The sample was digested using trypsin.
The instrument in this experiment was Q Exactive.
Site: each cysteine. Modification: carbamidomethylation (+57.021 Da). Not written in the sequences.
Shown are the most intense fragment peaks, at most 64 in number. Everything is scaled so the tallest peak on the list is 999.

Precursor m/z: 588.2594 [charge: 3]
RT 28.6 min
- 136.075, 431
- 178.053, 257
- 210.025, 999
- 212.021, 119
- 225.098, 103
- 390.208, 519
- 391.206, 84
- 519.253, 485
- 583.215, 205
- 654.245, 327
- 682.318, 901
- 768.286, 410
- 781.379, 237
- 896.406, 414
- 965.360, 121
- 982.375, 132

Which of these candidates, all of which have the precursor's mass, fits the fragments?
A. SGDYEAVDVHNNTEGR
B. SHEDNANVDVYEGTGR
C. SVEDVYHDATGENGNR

Final answer: B, SHEDNANVDVYEGTGR.

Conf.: 99%
Peak labels: 390.208 y(4), 519.253 y(5), 682.318 y(6), 781.379 y(7), 896.406 y(8), 225.098 b(2), 583.215 b(5), 654.245 b(6), 768.286 b(7), 982.375 b(9), 965.360 b(9)-NH3, 136.075 imm Y